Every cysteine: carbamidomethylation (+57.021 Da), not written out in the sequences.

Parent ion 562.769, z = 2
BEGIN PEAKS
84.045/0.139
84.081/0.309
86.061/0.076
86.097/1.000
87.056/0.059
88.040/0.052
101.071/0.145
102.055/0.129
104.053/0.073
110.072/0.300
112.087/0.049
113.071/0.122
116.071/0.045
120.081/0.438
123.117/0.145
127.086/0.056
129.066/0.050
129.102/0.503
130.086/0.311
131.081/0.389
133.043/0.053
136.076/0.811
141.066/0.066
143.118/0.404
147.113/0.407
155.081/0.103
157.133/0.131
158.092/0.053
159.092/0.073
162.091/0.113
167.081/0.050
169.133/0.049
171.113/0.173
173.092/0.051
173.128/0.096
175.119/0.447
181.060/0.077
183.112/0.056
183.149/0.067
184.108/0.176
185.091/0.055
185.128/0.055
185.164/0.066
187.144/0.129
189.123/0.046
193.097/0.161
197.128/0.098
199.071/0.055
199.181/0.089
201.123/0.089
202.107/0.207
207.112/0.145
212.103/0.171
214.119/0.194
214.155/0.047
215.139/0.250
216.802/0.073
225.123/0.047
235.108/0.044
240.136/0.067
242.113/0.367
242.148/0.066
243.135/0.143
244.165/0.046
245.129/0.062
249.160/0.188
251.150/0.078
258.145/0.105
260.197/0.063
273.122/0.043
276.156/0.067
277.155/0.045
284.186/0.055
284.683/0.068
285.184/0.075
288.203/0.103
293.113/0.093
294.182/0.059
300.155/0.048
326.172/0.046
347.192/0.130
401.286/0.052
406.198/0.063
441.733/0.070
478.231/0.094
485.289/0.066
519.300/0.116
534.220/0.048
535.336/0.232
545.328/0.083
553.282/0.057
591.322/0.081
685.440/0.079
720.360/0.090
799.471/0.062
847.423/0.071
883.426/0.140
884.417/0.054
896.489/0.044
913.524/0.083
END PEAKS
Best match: (+26)-SQYEIMAEK
Probability correct: 85%
Next best: none found
Mods: an acetaldehyde adduct on the N-terminus
Calculated monoisotopic mass: 1123.5220 Da
Explained intensity: 39%
Bond coverage: 7 of 8
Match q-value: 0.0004
Species: Mus musculus
Residues the ladder does not order: S1-Q2
Peak annotations:
L/I immonium: 86.097
Y immonium: 136.076
y1-H2O: 129.102
y1: 147.113
b2: 242.113
y1-NH3: 130.086
K-NH3 immonium: 84.081
a2: 214.119
Q immonium: 101.071
y7: 883.426
E-H2O immonium: 84.045
y3: 347.192
E immonium: 102.055
y2-H2O: 258.145
y4: 478.231
y6: 720.360
y5: 591.322
a1: 86.061
M immonium: 104.053
y2: 276.156
internal YEI: 406.198
b4: 534.220

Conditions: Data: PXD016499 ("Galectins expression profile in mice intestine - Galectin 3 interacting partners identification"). The material is from Mus musculus. Recorded for this sample: strain: C57BL/6; material: jejunum enterocytes. Digestion enzyme: trypsin. The technique used to fragment the peptides was HCD.